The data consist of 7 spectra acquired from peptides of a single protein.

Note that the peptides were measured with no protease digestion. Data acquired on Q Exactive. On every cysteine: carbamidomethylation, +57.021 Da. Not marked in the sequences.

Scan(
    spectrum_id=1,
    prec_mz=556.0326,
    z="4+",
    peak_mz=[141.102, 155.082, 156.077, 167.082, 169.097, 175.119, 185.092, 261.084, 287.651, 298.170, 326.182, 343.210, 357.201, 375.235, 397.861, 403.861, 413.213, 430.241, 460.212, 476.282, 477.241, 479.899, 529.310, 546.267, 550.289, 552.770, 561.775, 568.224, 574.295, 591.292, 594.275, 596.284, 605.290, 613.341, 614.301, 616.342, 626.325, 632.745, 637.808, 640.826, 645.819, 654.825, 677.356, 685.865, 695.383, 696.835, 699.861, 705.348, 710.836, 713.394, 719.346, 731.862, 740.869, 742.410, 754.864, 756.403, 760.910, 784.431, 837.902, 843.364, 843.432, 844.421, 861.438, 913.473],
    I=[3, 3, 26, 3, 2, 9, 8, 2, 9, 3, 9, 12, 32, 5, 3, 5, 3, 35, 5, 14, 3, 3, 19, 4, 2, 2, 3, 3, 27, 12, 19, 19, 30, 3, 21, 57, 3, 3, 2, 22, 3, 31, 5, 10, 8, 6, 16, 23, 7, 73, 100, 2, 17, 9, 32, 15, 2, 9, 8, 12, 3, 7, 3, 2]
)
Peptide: RGGHADGREVSSVEAPSVSPAR (very strong, 99%)
Assignments: 175.119 y1, 343.210 y3, 430.241 y4, 529.310 y5, 616.342 y6, 713.394 y7, 357.201 y7²⁺, 784.431 y8, 913.473 y9, 550.289 y11²⁺, 594.275 b6, 561.775 b11²⁺, 605.290 b12²⁺, 403.861 b12³⁺, 654.825 b13²⁺, 719.346 b14²⁺, 479.899 b14³⁺, 754.864 b15²⁺, 326.182 y3-NH3, 413.213 y4-NH3, 695.383 y7-H2O, 460.212 b9-NH3²⁺, 552.770 b11-H2O²⁺, 596.284 b12-H2O²⁺, 645.819 b13-H2O²⁺, 710.836 b14-NH3²⁺, 837.902 b17-H2O²⁺, 141.102 internal-AP-CO, 167.082 internal-PS-H2O, 169.097 internal-AP, 185.092 internal-PS

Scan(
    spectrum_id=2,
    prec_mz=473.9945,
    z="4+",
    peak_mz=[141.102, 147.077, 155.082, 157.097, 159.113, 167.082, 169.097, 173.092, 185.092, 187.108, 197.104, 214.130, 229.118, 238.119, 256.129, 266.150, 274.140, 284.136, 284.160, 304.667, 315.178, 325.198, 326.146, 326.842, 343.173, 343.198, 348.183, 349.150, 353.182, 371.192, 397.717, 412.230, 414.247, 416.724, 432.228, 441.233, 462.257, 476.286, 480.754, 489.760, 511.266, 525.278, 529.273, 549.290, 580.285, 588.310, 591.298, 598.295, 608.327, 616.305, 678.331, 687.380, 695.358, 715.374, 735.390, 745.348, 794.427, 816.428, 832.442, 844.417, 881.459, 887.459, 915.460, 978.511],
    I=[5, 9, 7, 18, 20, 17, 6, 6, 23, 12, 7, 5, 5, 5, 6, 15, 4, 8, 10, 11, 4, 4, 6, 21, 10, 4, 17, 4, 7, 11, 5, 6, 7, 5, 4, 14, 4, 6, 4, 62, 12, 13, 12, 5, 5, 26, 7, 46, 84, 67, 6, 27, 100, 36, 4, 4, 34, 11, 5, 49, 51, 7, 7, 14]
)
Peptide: GREVSSVEAPSVSPARHQ (very strong, 99%)
Assignments: 147.077 y1, 284.136 y2, 608.327 y5, 304.667 y5²⁺, 695.358 y6, 348.183 y6²⁺, 794.427 y7, 397.717 y7²⁺, 881.459 y8, 441.233 y8²⁺, 978.511 y9, 489.760 y9²⁺, 326.842 y9³⁺, 525.278 y10²⁺, 214.130 b2, 343.173 b3, 529.273 b5, 616.305 b6, 715.374 b7, 844.417 b8, 915.460 b9, 591.298 y5-NH3, 678.331 y6-NH3, 432.228 y8-H2O²⁺, 480.754 y9-H2O²⁺, 197.104 b2-NH3, 326.146 b3-NH3, 598.295 b6-H2O, 315.178 a3, 588.310 a6, 687.380 a7, 887.459 a9, 141.102 internal-AP-CO, 157.097 internal-PS-CO, 159.113 internal-VS-CO, 167.082 internal-PS-H2O, 169.097 internal-AP, 185.092 internal-PS, 187.108 internal-VS, 229.118 internal-EV, 238.119 internal-APS-H2O, 256.129 internal-APS, 266.150 internal-PSV-H2O, 274.140 internal-VSS, 284.160 internal-PSV, 325.198 internal-PAR, 371.192 internal-PSVS, 412.230 internal-SPAR, 462.257 internal-PARH

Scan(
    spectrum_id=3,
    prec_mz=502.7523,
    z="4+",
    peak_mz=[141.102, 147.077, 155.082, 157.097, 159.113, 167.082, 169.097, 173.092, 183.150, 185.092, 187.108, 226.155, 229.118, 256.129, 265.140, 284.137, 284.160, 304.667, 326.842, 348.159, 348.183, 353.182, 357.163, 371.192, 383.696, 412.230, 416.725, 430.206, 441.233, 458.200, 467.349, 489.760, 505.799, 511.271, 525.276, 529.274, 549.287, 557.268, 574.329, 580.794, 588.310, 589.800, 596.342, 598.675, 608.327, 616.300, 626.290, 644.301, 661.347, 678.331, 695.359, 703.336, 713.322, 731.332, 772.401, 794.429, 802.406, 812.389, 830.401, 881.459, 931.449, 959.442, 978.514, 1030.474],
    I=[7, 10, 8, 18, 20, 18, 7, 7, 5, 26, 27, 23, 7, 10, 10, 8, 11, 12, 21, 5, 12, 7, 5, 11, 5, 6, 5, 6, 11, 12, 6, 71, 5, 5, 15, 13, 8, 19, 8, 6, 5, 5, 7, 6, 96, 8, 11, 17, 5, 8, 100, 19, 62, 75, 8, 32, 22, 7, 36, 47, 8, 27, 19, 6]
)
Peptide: DGREVSSVEAPSVSPARHQ (very strong, 99%)
Assignments: 147.077 y1, 284.137 y2, 511.271 y4, 608.327 y5, 304.667 y5²⁺, 695.359 y6, 348.183 y6²⁺, 794.429 y7, 881.459 y8, 441.233 y8²⁺, 978.514 y9, 489.760 y9²⁺, 326.842 y9³⁺, 525.276 y10²⁺, 589.800 y11²⁺, 458.200 b4, 557.268 b5, 644.301 b6, 731.332 b7, 830.401 b8, 959.442 b9, 1030.474 b10, 678.331 y6-NH3, 580.794 y11-H2O²⁺, 626.290 b6-H2O, 713.322 b7-H2O, 357.163 b7-H2O²⁺, 812.389 b8-H2O, 430.206 a4, 529.274 a5, 703.336 a7, 802.406 a8, 931.449 a9, 141.102 internal-AP-CO, 157.097 internal-PS-CO, 159.113 internal-VS-CO, 167.082 internal-PS-H2O, 169.097 internal-AP, 185.092 internal-PS, 187.108 internal-VS, 229.118 internal-EV, 256.129 internal-APS, 284.160 internal-PSV, 371.192 internal-PSVS, 412.230 internal-SPAR

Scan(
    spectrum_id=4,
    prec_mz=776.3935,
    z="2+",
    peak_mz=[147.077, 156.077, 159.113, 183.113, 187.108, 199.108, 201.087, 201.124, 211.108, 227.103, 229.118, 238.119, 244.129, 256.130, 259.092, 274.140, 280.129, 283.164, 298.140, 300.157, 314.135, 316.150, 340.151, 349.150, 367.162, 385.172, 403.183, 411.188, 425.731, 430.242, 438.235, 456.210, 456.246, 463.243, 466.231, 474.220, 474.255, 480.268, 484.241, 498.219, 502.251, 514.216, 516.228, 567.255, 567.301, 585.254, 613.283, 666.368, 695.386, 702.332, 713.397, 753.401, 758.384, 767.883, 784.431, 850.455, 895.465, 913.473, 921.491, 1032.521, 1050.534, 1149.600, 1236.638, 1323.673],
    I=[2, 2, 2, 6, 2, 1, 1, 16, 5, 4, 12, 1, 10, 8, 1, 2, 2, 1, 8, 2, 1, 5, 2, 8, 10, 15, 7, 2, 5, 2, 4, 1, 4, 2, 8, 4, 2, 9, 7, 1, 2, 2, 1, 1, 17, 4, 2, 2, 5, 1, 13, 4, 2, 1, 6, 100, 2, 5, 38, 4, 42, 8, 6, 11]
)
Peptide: EVSSVEAPSVSPARH (very strong, 99%)
Assignments: 156.077 y1, 480.268 y4, 567.301 y5, 666.368 y6, 753.401 y7, 850.455 y8, 425.731 y8²⁺, 921.491 y9, 1050.534 y10, 1149.600 y11, 1236.638 y12, 1323.673 y13, 229.118 b2, 316.150 b3, 403.183 b4, 502.251 b5, 702.332 b7, 463.243 y4-NH3, 1032.521 y10-H2O, 211.108 b2-H2O, 298.140 b3-H2O, 385.172 b4-H2O, 484.241 b5-H2O, 613.283 b6-H2O, 201.124 a2, 474.255 a5, 767.883 p-NH3²⁺, 159.113 internal-VS-CO, 187.108 internal-VS, 201.087 internal-EA, 238.119 internal-APS-H2O, 256.130 internal-APS, 274.140 internal-VSS, 300.157 internal-VEA

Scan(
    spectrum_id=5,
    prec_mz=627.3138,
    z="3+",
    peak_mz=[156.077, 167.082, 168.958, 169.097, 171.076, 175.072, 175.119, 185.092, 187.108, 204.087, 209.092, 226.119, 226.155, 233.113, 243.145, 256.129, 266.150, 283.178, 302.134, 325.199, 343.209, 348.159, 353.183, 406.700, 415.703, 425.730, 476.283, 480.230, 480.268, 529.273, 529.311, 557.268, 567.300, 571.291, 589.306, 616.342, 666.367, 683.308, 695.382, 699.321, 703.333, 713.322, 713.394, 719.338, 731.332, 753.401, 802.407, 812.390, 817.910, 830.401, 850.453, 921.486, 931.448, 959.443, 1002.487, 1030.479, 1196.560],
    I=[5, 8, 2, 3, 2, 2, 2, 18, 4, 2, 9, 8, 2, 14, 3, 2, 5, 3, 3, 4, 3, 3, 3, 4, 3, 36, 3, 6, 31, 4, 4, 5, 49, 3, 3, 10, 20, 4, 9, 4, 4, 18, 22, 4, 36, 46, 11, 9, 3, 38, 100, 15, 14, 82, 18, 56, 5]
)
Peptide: DGREVSSVEAPSVSPARH (very strong, 99%)
Assignments: 156.077 y1, 480.268 y4, 567.300 y5, 666.367 y6, 753.401 y7, 850.453 y8, 425.730 y8²⁺, 921.486 y9, 557.268 b5, 731.332 b7, 830.401 b8, 415.703 b8²⁺, 959.443 b9, 480.230 b9²⁺, 1030.479 b10, 713.322 b7-H2O, 812.390 b8-H2O, 406.700 b8-H2O²⁺, 1196.560 b12-H2O, 529.273 a5, 703.333 a7, 802.407 a8, 931.448 a9, 1002.487 a10, 167.082 internal-PS-H2O, 169.097 internal-AP, 175.072 internal-SS, 185.092 internal-PS, 187.108 internal-VS, 256.129 internal-APS, 325.199 internal-PAR

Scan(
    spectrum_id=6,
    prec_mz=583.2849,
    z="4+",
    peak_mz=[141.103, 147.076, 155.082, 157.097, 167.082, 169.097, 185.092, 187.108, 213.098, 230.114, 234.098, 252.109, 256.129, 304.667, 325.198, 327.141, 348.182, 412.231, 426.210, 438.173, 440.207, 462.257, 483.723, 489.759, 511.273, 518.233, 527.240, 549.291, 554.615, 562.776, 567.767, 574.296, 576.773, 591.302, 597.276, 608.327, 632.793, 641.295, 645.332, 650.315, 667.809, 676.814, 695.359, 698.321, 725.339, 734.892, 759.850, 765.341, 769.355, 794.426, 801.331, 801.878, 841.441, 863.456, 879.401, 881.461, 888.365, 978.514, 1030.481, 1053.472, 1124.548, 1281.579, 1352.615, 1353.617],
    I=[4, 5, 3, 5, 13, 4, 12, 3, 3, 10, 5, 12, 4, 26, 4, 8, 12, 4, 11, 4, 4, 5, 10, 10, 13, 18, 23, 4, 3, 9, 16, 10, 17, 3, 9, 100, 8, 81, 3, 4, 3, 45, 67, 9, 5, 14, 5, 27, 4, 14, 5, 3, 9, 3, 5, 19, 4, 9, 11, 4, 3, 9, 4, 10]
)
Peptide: GGHADGREVSSVEAPSVSPARHQ (very strong, 99%)
Assignments: 147.076 y1, 511.273 y4, 608.327 y5, 304.667 y5²⁺, 695.359 y6, 348.182 y6²⁺, 794.426 y7, 881.461 y8, 978.514 y9, 489.759 y9²⁺, 252.109 b3, 438.173 b5, 879.401 b9, 440.207 b9²⁺, 483.723 b10²⁺, 1053.472 b11, 527.240 b11²⁺, 576.773 b12²⁺, 1281.579 b13, 641.295 b13²⁺, 1352.615 b14, 676.814 b14²⁺, 725.339 b15²⁺, 591.302 y5-NH3, 863.456 y8-H2O, 234.098 b3-H2O, 518.233 b11-H2O²⁺, 567.767 b12-H2O²⁺, 667.809 b14-H2O²⁺, 759.850 b16-H2O²⁺, 141.103 internal-AP-CO, 157.097 internal-PS-CO, 167.082 internal-PS-H2O, 169.097 internal-AP, 185.092 internal-PS, 187.108 internal-VS, 256.129 internal-APS, 325.198 internal-PAR, 412.231 internal-SPAR, 462.257 internal-PARH

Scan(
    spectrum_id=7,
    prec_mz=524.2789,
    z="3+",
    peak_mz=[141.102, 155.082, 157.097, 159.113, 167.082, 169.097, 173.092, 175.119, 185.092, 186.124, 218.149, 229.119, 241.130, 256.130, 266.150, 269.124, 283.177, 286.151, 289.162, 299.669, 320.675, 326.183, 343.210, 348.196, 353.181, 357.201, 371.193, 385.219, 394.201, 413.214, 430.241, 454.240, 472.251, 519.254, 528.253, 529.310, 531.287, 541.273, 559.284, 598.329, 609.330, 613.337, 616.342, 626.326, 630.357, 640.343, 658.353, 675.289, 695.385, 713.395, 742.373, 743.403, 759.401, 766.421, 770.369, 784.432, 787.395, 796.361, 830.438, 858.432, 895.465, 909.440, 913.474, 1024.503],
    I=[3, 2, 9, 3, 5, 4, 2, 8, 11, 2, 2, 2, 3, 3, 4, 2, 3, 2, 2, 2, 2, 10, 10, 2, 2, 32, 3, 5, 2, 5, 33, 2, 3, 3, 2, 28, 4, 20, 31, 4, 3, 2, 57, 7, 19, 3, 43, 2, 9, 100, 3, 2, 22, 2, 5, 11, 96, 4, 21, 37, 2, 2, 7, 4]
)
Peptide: REVSSVEAPSVSPAR (very strong, 99%)
Assignments: 175.119 y1, 343.210 y3, 430.241 y4, 529.310 y5, 616.342 y6, 713.395 y7, 357.201 y7²⁺, 784.432 y8, 913.474 y9, 286.151 b2, 385.219 b3, 472.251 b4, 559.284 b5, 658.353 b6, 787.395 b7, 394.201 b7²⁺, 858.432 b8, 326.183 y3-NH3, 413.214 y4-NH3, 598.329 y6-H2O, 299.669 y6-H2O²⁺, 695.385 y7-H2O, 348.196 y7-H2O²⁺, 766.421 y8-H2O, 895.465 y9-H2O, 269.124 b2-NH3, 454.240 b4-H2O, 541.273 b5-H2O, 640.343 b6-H2O, 320.675 b6-H2O²⁺, 770.369 b7-NH3, 1024.503 b10-H2O, 531.287 a5, 630.357 a6, 759.401 a7, 830.438 a8, 141.102 internal-AP-CO, 157.097 internal-PS-CO, 167.082 internal-PS-H2O, 169.097 internal-AP, 185.092 internal-PS, 229.119 internal-EV, 256.130 internal-APS, 371.193 internal-PSVS

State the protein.
Low-density lipoprotein receptor-related protein 12 (Lrp12, Q8BUJ9, Mus musculus).

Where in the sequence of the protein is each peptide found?
RGGHADGREVSSVEAPSVSPAR (701-722), GGHADGREVSSVEAPSVSPARHQ (702-724), DGREVSSVEAPSVSPARH (706-723), DGREVSSVEAPSVSPARHQ (706-724), GREVSSVEAPSVSPARHQ (707-724), REVSSVEAPSVSPAR (708-722), EVSSVEAPSVSPARH (709-723).

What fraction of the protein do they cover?
covered=24; length=858 residues; coverage=3%